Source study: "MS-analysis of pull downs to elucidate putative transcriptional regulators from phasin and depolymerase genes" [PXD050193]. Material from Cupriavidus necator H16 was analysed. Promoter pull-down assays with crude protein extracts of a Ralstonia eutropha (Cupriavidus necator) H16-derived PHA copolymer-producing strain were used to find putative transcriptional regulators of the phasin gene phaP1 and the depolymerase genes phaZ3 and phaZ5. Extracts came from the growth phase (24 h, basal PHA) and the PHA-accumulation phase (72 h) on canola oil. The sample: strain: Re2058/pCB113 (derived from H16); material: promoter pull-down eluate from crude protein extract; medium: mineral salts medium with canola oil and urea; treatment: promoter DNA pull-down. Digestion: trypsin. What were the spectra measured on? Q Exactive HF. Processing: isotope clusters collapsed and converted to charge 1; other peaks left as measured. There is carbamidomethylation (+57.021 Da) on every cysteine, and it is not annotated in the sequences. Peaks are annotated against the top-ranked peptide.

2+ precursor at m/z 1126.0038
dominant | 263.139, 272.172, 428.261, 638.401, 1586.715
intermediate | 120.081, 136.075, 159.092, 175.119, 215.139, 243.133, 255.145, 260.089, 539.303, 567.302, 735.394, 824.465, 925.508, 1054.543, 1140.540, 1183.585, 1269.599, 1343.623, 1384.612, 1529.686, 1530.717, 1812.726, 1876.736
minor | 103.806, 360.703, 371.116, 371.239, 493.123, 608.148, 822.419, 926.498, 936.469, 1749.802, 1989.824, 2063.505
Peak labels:
- 175.119: y1 +R
- 272.172: y2 +P
- 371.239: y3 +V
- 428.261: y4 +G
- 638.401: y6 +PI
- 824.465: y8 +GE
- 925.508: y9 +T
- 1054.543: y10 +E
- 1183.585: y11 +E
- 1343.623: y12 +C
- 1529.686: y13 +W
- 1586.715: y14 +G
- 1749.802: y15 +Y
- 243.133: b2 +IE
- 255.145: y2-NH3
- 215.139: a2
- 260.089: internal SGD
- 136.075: Imm-Y
- 159.092: Imm-W
Interpretation: IESGDYGWCEETGEPIGVPR
ID confidence: firm
PTMs: only the fixed ones; Theoretical neutral mass: 2249.9899 Da; Error: +1.4 ppm; Intensity explained: 57%; Backbone bonds with an ion: 14 of 19